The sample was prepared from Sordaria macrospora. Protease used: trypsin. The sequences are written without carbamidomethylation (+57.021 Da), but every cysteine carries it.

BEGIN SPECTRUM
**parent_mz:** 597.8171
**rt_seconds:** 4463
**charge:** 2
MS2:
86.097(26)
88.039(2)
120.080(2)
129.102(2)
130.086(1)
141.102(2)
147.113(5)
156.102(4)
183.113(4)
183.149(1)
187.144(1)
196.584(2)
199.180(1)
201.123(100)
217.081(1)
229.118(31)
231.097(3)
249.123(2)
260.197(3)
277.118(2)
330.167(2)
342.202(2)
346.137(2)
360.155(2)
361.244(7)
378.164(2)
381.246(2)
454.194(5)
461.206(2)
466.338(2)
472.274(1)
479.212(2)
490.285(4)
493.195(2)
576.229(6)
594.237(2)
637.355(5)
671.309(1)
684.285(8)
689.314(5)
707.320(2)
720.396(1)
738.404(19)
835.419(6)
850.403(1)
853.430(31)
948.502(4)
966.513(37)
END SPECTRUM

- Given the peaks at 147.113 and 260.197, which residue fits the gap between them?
  The gap is 113.084, which matches leucine or isoleucine (L/I), residue mass 113.084.

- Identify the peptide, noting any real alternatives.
  DILDTFETIK, probability 99%

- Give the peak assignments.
  immonium L/I = 86.097 | a(1) = 88.039 | immonium F = 120.080 | y(1)-H2O = 129.102 | y(1)-NH3 = 130.086 | y(1) = 147.113 | a(2) = 201.123 | int DT = 217.081 | b(2) = 229.118 | int ET = 231.097 | int TF = 249.123 | y(2) = 260.197 | int FE = 277.118 | int LDT = 330.167 | b(3) = 342.202 | int TFE-H2O = 360.155 | y(3) = 361.244 | int TFE = 378.164 | y(4)-H2O = 472.274 | int TFET = 479.212 | y(4) = 490.285 | int DTFE = 493.195 | y(5) = 637.355 | y(6)-H2O = 720.396 | y(6) = 738.404 | y(7)-H2O = 835.419 | y(7) = 853.430 | y(8)-H2O = 948.502 | y(8) = 966.513

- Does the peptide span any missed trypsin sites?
  It has none.

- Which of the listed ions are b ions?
  b2 and b3.

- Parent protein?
  Adenylosuccinate synthetase (SMACR_09309, A0A8S8ZKW7), residues 330 to 339.